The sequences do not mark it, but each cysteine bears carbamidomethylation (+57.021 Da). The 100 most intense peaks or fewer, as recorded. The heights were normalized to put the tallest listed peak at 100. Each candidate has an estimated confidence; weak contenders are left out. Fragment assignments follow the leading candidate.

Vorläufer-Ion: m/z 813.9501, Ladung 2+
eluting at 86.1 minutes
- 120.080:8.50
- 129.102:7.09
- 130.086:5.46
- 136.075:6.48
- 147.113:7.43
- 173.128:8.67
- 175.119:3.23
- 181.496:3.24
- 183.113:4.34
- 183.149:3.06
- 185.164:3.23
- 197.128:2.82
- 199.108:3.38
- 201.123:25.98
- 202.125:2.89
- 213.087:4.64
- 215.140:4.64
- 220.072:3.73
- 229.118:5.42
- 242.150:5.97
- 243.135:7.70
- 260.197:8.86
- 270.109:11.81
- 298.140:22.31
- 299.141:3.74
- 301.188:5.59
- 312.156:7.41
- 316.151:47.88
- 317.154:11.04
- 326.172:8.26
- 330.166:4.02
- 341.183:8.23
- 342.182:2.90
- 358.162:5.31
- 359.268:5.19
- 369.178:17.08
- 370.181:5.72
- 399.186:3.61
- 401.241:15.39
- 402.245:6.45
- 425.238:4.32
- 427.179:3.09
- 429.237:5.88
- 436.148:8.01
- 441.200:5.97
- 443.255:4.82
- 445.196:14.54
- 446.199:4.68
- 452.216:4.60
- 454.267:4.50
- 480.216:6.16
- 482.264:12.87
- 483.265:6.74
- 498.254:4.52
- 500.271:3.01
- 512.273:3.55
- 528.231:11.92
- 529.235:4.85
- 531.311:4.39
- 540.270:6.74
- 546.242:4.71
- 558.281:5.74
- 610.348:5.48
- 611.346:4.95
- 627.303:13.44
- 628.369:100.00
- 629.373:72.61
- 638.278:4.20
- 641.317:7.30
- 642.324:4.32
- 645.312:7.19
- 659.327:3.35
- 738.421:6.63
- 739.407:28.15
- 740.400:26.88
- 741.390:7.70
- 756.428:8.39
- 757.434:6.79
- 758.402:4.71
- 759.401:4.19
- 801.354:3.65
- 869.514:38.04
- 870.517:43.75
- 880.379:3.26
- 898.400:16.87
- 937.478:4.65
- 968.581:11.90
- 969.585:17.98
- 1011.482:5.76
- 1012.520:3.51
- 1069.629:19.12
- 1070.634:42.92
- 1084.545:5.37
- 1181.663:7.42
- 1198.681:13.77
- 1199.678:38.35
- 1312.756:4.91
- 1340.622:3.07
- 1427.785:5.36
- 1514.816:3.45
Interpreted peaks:
y(1): 147.113
y(2): 260.197
y(3): 359.268
y(5): 531.311
y(6): 628.369
y(7): 756.428
y(8): 869.514
y(9): 968.581
y(10): 1069.629
y(11): 1198.681
b(2): 201.123
b(3): 316.151
b(4): 429.237
b(5): 558.281
b(6): 659.327
b(7): 758.402
y(1)-H2O: 129.102
y(1)-NH3: 130.086
y(6)-H2O: 610.348
y(7)-H2O: 738.421
y(7)-NH3: 739.407
y(11)-NH3: 1181.663
b(2)-H2O: 183.113
b(3)-H2O: 298.140
b(5)-H2O: 540.270
b(6)-H2O: 641.317
a(2): 173.128
a(4): 401.241
internal-IE-CO: 215.140
internal-DI: 229.118
internal-LQ: 242.150
internal-IE: 243.135
internal-PGD: 270.109
internal-ETV-H2O: 312.156
internal-ETV: 330.166
internal-DIE: 358.162
internal-PGDV: 369.178
internal-IETV: 443.255
internal-SDIE: 445.196
internal-PGDVL: 482.264
b(2) iso1: 202.125
b(3)-H2O iso1: 299.141
b(3) iso1: 317.154
internal-PGDV iso1: 370.181
a(4) iso1: 402.245
internal-SDIE iso1: 446.199
internal-PGDVL iso1: 483.265
y(6) iso1: 629.373
b(6)-H2O iso1: 642.324
y(7) iso1: 757.434
b(7) iso1: 759.401
Peptide call: ISDIETVLQPGDVLK [99%]
Modified residues: none
Formula: C72H123N17O25
Monoisotopic mass: 1625.8876 Da
Error: -1.2 ppm
Backbone bonds with an ion: 12 of 14
Protein: Small ribosomal subunit protein bS1c (KIW84_014467, A0A9D5BN94)
Position in protein: 294-308
Species: Pisum sativum
Order not shown by the fragments: I1-S2, G11-D12

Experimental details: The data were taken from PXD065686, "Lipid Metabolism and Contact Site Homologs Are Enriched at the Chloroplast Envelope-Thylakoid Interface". The sample comes from Lathyrus oleraceus. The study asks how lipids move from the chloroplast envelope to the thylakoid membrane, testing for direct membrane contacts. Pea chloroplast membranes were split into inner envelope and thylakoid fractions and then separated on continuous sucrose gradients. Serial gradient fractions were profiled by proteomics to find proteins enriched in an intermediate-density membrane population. Sample conditions: material: chloroplast membrane fraction; extract: sucrose gradient membrane fraction, in-gel tryptic digest. Digestion enzyme: trypsin. The spectra were recorded on Orbitrap Eclipse.